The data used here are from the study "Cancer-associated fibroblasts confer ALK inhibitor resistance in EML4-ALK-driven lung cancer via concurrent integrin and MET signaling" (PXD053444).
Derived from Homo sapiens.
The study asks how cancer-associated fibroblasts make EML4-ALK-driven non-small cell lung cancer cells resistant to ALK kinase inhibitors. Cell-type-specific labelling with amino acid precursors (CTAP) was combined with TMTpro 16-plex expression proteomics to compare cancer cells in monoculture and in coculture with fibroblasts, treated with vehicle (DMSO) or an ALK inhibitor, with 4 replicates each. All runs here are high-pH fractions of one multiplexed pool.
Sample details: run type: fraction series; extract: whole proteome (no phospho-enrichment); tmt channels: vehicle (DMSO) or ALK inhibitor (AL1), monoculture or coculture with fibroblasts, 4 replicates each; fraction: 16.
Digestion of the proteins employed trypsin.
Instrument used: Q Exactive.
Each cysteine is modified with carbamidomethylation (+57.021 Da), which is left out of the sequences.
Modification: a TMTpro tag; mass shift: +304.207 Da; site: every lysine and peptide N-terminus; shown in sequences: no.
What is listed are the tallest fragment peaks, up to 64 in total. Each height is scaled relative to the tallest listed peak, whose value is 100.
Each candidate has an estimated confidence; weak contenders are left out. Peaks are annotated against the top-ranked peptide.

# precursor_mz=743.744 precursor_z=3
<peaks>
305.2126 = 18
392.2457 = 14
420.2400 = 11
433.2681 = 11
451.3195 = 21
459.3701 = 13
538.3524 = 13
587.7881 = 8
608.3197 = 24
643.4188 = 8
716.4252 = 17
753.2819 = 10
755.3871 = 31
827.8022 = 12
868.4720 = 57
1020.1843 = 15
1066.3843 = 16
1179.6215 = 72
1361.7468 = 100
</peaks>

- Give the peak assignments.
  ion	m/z
y1+	451.3195
y2+	538.3524
y9+	1361.7468
b1+	392.2457
b3+	608.3197
b4+	755.3871
b5+	868.4720
b8+	1179.6215
tag ion	305.2126

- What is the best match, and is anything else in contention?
  STDFLPVDCPVRSK (confidence 99%)